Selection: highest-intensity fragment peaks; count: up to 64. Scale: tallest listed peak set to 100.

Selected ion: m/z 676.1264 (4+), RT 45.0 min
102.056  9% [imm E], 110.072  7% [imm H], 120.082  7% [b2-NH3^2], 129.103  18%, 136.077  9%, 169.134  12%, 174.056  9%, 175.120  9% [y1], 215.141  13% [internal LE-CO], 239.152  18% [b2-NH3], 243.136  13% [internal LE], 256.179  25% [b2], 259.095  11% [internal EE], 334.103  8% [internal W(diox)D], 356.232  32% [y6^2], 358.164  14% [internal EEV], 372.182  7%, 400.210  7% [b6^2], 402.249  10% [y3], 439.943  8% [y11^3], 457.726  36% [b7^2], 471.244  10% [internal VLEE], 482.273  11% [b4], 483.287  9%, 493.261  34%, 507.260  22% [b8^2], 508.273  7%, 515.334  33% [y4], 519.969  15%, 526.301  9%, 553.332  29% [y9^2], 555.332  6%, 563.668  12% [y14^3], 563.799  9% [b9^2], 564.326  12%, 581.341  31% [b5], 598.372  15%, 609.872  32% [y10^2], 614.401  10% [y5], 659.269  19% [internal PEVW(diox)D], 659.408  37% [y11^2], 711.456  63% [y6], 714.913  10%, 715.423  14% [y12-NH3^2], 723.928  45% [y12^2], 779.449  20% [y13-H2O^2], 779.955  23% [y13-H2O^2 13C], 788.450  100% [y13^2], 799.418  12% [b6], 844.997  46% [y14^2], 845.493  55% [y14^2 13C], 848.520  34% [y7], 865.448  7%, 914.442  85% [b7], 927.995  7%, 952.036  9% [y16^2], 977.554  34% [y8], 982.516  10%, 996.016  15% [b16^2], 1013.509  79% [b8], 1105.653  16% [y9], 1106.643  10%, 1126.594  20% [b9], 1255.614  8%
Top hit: VRPEVW(diox)DVLEEVIKEHPVLLNR - 90%
Chemical formula: C122H197N33O36; Monoisotopic mass: 2700.4599 Da; Explained intensity: 84%; Cleavages seen: 18 of 21; From protein: DNA-directed RNA polymerase subunit beta' (rpoC, A0A1M6LZ86); Residues: 393-414; Measured neutral mass: 2700.476 Da

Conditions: Organism: Desulfofundulus sp. TPOSR. Conditions of this sample: strain: TPOSR (DSM 110707); genome: GCF_011393055.1; material: cells; treatment: lactate (20 mM) as electron donor; time: mid-exponential phase. The peptides come from proteins digested with trypsin. Data were collected with HCD fragmentation on Orbitrap Exploris 480.